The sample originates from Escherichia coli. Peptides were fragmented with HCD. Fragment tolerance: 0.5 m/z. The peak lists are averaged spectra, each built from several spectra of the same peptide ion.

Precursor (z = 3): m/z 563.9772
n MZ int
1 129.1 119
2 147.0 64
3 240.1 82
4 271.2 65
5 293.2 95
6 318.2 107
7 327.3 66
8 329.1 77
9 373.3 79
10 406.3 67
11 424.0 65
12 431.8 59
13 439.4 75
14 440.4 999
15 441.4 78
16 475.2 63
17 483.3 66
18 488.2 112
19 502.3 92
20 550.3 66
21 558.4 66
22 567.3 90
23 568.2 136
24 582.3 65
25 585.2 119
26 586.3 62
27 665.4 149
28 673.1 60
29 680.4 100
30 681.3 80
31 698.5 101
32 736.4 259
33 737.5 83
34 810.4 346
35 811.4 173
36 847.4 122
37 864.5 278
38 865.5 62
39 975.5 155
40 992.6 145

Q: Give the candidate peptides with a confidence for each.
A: QKAQEIQQAYELIK, 99%

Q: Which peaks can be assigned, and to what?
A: 129.1 y1-H2O or b2²⁺, 147.0 y1, 240.1 b2-NH3, 293.2 b5²⁺, 373.3 y3, 502.3 y4, 567.3 b5-H2O, 568.2 b5-NH3, 585.2 b5, 586.3 b5 M+1, 665.4 y5, 680.4 b6-H2O, 698.5 b6, 736.4 y6, 737.5 y6 M+1, 847.4 y7-NH3, 864.5 y7, 865.5 y7 M+1, 975.5 y8-NH3, 992.6 y8

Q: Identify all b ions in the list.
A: b5 and b6.

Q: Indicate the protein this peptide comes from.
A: Co-chaperone protein DjlA (djlA, P31680), residues 252 to 265.

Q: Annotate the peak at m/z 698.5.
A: m/z 698.5 is b6: the first 6 residues (QKAQEI), charge 1+.

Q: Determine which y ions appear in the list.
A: y1, y3, y4, y5, y6, y7 and y8.